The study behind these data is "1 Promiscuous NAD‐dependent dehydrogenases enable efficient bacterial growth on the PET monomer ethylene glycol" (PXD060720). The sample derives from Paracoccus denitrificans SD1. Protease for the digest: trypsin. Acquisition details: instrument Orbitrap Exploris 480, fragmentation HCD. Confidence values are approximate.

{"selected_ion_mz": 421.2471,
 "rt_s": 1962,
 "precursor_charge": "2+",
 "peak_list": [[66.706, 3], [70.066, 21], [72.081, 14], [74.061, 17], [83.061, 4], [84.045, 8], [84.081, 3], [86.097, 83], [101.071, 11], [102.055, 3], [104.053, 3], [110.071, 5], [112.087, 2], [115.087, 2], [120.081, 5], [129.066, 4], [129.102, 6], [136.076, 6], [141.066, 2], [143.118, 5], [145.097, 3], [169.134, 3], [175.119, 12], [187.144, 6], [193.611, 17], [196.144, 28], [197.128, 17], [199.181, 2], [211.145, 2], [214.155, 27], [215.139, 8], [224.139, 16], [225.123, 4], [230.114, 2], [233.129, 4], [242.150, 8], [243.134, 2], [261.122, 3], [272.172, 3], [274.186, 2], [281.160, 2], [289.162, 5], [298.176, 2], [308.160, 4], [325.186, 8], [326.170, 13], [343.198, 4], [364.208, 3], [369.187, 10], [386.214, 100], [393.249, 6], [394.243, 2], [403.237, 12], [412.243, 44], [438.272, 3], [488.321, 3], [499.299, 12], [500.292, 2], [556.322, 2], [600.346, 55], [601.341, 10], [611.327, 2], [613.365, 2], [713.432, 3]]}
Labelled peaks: [(175.12, "y1"), (289.16, "y3"), (386.21, "y4"), (193.61, "y4^2"), (499.30, "y5"), (600.35, "y6"), (713.43, "y7"), (242.15, "b2"), (343.20, "b3"), (369.19, "y4-NH3"), (224.14, "b2-H2O"), (225.12, "b2-NH3"), (325.19, "b3-H2O"), (326.17, "b3-NH3"), (438.27, "b4-H2O"), (101.07, "a1"), (214.16, "a2"), (412.24, "precursor-H2O^2"), (187.14, "int(LT-CO)"), (197.13, "int(LT-H2O)"), (211.15, "int(LP)"), (215.14, "int(LT)"), (70.07, "imm P"), (74.06, "imm T"), (84.05, "imm Q-NH3"), (86.10, "imm L/I"), (112.09, "imm R-NH3")]
Assignment: QLTLPGGR
Confidence: 99%
Modified residues: none; Molecular formula: C36H64N12O11; Calculated monoisotopic mass: 840.4818 Da; Error: -2.5 ppm; Cleavages seen: 6 of 7; Protein match: GTPase HflX (hflX, A1B9J3); Protein positions: 251-258; Species: Paracoccus denitrificans; Neutral mass: 840.480 Da; Order taken from the database: none